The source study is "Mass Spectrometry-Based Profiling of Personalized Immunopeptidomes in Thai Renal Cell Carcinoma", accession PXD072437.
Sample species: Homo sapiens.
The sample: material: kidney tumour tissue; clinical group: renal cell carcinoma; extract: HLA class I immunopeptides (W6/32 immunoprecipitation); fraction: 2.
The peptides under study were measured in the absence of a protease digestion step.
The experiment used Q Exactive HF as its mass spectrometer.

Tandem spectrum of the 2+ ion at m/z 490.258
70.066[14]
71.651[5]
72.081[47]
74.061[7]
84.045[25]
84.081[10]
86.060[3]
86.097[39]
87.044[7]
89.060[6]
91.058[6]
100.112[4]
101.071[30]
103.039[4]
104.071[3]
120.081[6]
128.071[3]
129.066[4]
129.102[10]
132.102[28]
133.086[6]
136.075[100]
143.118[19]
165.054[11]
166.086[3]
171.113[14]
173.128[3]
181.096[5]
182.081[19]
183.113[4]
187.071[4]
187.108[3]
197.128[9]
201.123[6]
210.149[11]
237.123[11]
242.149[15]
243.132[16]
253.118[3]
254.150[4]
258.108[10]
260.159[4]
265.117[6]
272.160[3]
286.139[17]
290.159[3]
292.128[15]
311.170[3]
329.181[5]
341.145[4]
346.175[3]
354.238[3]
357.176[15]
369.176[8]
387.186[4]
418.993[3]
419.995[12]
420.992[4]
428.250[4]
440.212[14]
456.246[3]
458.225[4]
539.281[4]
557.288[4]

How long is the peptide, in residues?
Number of residues: 9.

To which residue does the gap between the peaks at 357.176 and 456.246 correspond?
The peaks are 99.070 apart, matching valine (V) with residue mass 99.068.

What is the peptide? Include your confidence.
VADAVTYQL 99%

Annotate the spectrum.
72.081 [immonium V]; 74.061 [immonium T]; 84.045 [immonium Q-NH3]; 86.097 [immonium L/I]; 101.071 [immonium Q]; 132.102 [y(1)]; 136.075 [immonium Y]; 143.118 [a(2)]; 171.113 [b(2)]; 173.128 [int. VT-CO]; 183.113 [int. VT-H2O]; 187.071 [int. AD]; 201.123 [int. VT]; 237.123 [int. TY-CO]; 242.149 [y(2)-H2O]; 243.132 [y(2)-NH3]; 254.150 [int. AVT-H2O]; 258.108 [int. ADA]; 260.159 [y(2)]; 265.117 [int. TY]; 272.160 [int. AVT]; 286.139 [b(3)]; 292.128 [int. YQ]; 329.181 [a(4)]; 357.176 [b(4)]; 387.186 [int. DAVT]; 428.250 [a(5)]; 456.246 [b(5)]; 539.281 [b(6)-H2O]; 557.288 [b(6)]

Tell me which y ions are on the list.
y1 and y2.

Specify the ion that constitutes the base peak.
What appears at m/z 136.075 is immonium Y, namely the immonium ion of tyrosine.

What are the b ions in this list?
b2, b3, b4, b5 and b6.

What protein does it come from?
Proteasome subunit beta type-6 (PSMB6, P28072), residues 89 to 97.